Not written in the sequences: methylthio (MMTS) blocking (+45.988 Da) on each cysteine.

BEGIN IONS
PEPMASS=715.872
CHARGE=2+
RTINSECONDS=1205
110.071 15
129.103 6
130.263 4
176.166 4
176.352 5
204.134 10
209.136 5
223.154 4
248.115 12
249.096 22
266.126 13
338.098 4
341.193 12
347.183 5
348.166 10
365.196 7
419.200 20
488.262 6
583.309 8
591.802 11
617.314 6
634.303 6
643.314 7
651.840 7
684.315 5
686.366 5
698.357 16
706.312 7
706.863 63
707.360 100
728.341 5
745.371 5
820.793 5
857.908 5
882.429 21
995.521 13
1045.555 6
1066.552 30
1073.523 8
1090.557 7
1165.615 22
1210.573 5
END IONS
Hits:
* QHVALHQEFHGK, 99%
Modifications: none
Chemical formula: C64H95N21O17
Calculated monoisotopic mass: 1429.7215 Da
Matched intensity: 85%
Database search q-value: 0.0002
Taxon: Rattus norvegicus
Precursor neutral mass: 1429.729 Da
Order taken from the database: G11-K12
Peak labels: 110.071: imm H, 129.103: y1-H2O, 204.134: y2, 248.115: b2-H2O, 249.096: b2-NH3, 266.126: b2, 341.193: y3, 347.183: b3-H2O, 348.166: b3-NH3, 365.196: b3, 419.200: b4-NH3, 488.262: y4, 583.309: y10++, 617.314: y5, 634.303: b11-NH3++, 643.314: y11-NH3++, 651.840: y11++, 686.366: b6, 706.863: prec-H2O++, 707.360: prec-NH3++, 728.341: y6-NH3, 745.371: y6, 882.429: y7, 995.521: y8, 1066.552: y9, 1073.523: b9-NH3, 1090.557: b9, 1165.615: y10, 1210.573: b10-NH3

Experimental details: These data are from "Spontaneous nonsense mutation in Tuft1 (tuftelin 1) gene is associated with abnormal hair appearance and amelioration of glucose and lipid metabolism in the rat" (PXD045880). The sample was taken from Rattus norvegicus. The proteins had been digested by trypsin. Instrument used: Orbitrap Exploris 480. Fragmentation used: HCD.